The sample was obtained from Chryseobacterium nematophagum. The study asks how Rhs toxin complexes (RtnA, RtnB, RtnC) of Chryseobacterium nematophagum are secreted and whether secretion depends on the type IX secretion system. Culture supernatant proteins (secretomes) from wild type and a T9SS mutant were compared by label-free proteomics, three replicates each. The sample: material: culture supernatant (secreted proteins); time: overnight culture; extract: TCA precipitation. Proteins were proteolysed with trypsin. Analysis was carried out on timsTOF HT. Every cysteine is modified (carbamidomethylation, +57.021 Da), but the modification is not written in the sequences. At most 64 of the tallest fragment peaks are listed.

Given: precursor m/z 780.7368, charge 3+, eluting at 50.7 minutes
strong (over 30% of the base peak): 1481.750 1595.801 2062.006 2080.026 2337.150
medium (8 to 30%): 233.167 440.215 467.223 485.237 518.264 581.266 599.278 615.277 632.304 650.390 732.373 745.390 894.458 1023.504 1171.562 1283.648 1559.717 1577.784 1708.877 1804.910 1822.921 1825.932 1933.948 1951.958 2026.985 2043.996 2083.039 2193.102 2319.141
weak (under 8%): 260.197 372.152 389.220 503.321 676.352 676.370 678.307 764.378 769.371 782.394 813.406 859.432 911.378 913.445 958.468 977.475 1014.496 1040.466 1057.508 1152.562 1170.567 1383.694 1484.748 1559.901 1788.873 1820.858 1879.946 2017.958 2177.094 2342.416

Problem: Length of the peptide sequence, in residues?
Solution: Length: 19 residues.

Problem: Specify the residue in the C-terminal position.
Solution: K, that is, lysine.

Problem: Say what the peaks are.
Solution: 260.197: y(2), 503.321: y(4), 650.390: y(5), 894.458: y(7), 1170.567: y(9), 1283.648: y(10), 1481.750: y(12), 1595.801: y(13), 1708.877: y(14), 1822.921: y(15), 1951.958: y(16), 2080.026: y(17), 2193.102: y(18), 389.220: b(3), 518.264: b(4), 632.304: b(5), 745.390: b(6), 859.432: b(7), 1023.504: y(8)-H2O, 1152.562: y(9)-H2O, 732.373: y(12)-H2O²⁺, 1577.784: y(13)-H2O, 1804.910: y(15)-H2O, 1933.948: y(16)-H2O, 2062.006: y(17)-H2O, 615.277: b(5)-NH3, 1820.858: b(15)-NH3, 233.167: a(2), 372.152: int(QEN), 485.237: int(IQEN)

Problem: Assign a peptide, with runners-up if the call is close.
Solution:
  FIQENINPTIEFDEFKDIK	secure